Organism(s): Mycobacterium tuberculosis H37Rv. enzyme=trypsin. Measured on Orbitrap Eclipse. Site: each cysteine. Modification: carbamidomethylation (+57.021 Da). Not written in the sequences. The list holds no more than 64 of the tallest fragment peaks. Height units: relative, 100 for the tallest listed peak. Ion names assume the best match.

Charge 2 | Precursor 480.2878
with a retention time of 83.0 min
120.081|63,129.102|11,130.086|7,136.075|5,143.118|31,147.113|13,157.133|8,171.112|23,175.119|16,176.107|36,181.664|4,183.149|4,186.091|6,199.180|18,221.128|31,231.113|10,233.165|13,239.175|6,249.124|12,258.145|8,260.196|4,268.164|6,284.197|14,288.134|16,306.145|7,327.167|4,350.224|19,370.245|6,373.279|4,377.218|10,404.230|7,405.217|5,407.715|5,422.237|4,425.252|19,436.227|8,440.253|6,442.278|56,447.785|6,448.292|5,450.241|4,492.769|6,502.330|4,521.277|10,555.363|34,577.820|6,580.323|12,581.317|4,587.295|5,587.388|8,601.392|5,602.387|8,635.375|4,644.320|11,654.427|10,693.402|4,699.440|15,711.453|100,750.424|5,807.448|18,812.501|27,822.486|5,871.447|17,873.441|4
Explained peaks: 711.453 -> y7 | 120.081 -> imm F | 442.278 -> y4 | 555.363 -> y5 | 221.128 -> a2 | 812.501 -> y8 | 425.252 -> y4-NH3 | 288.134 -> b3-H2O | 175.119 -> y1 | 249.124 -> b2 | 654.427 -> y6 | 231.113 -> b2-H2O | 377.218 -> a4 | 258.145 -> int TGV | 306.145 -> b3 | 268.164 -> int IPG | 405.217 -> b4
Proposed peptide: FTGVIPGLR
Conf.: very strong, 99%
Molecular formula: C45H74N12O11
Matched intensity: 50%
Measured neutral mass: 958.561 Da
Order taken from the database: P6-L8
Another precursor seems to contribute: VAIIGLGGLGHM[Oxidation]GVK, 3+, precursor 479.95. Ions: 147.113 -> y1 | 171.112 -> b2 | 284.197 -> b3 | 450.241 -> y4 | 587.295 -> y5 | 644.320 -> y6 | 871.447 -> y9